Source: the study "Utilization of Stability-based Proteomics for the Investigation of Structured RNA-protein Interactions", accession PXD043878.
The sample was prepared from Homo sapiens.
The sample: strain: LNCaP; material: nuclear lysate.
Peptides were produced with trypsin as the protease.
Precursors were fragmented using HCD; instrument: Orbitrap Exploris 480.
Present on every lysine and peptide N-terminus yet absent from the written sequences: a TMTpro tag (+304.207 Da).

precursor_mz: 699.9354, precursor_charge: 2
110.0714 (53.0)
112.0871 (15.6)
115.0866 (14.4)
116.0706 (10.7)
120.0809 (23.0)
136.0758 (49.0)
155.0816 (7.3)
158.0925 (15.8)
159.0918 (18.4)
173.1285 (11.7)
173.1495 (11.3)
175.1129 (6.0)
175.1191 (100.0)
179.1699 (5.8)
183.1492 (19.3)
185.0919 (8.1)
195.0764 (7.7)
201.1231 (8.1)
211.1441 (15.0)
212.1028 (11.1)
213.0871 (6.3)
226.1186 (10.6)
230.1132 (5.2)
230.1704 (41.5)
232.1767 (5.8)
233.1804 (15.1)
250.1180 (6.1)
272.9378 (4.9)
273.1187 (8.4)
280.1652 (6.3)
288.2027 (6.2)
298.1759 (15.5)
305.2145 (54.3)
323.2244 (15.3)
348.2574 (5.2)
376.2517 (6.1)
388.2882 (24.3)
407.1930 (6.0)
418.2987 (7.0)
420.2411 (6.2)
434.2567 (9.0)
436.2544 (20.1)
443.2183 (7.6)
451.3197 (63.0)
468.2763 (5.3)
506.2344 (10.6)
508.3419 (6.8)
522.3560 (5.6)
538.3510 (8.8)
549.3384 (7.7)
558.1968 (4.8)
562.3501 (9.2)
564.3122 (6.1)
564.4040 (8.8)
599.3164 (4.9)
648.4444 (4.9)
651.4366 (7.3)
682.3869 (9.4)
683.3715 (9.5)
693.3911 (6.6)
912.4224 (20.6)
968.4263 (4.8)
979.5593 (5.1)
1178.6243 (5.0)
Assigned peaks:
| m/z | ion |
|---|---|
| 305.2145 | cleaved tag |
| 436.2544 | b1 |
| 451.3197 | y1 |
| 522.3560 | y2 |
| 549.3384 | b2 |
First choice: MLQTVAK
How sure: fairly confident
Other contenders: none
Precursor mass error: +0.1 ppm
Share of listed intensity explained: 16%
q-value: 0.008
Neutral mass: 1397.856 Da